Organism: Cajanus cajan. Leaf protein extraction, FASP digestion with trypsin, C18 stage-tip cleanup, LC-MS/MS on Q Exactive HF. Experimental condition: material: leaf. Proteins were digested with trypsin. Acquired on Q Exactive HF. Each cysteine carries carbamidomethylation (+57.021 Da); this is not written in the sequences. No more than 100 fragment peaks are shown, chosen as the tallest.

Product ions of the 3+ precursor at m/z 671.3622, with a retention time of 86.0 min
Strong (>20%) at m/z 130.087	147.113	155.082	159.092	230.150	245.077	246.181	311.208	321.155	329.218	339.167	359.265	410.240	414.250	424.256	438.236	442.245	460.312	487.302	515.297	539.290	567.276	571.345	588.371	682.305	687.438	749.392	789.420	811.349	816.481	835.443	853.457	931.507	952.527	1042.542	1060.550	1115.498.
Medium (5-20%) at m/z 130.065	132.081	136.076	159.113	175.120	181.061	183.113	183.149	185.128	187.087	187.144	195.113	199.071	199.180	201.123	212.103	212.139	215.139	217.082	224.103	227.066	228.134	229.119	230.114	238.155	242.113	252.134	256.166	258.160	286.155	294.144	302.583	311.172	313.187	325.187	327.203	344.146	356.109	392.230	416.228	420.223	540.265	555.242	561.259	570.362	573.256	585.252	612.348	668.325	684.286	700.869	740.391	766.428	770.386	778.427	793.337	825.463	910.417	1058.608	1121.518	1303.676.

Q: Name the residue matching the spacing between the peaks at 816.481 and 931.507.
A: Here the gap is 115.026, a match for aspartate (D) with its residue mass of 115.027.

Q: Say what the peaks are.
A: 130.087 y1-NH3, 147.113 y1, 155.082 int(PG), 159.092 immonium W, 187.144 int(TL-CO), 195.113 int(PP), 201.123 int(VE-CO), 212.103 int(QT-H2O), 212.139 b2-H2O, 215.139 int(TL), 217.082 int(ED-CO), 224.103 int(PGS-H2O), 227.066 int(ED-H2O), 228.134 int(VQ), 229.119 int(VE), 230.114 int(QT), 230.150 b2, 242.113 int(PGS), 245.077 int(ED), 246.181 y2, 252.134 int(PPG), 258.160 int(VW-CO), 286.155 int(VW), 311.208 b3-H2O, 329.218 b3, 339.167 int(PPGS), 344.146 int(VED), 359.265 y3, 414.250 int(KVW), 438.236 int(PPGSV), 460.312 y4, 487.302 a4, 515.297 b4, 567.276 int(PPGSVE), 570.362 y5-H2O, 571.345 y5-NH3, 585.252 int(PGSVED), 588.371 y5, 612.348 b5, 687.438 y6, 700.869 y13^2+, 740.391 y14-H2O^2+, 749.392 y14^2+, 766.428 b7, 816.481 y7, 825.463 a8, 835.443 b8-H2O, 853.457 b8, 931.507 y8, 952.527 b9, 1042.542 y9-H2O, 1060.550 y9, 1303.676 y12

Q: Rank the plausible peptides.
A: TKVWPPGSVEDEVQTLVK - 99%

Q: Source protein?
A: Pathogen-related protein (KK1_046120, A0A151QS45), residues 23 to 40.

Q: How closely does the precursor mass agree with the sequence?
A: The error is +1.1 ppm, given a calculated m/z of 671.3615.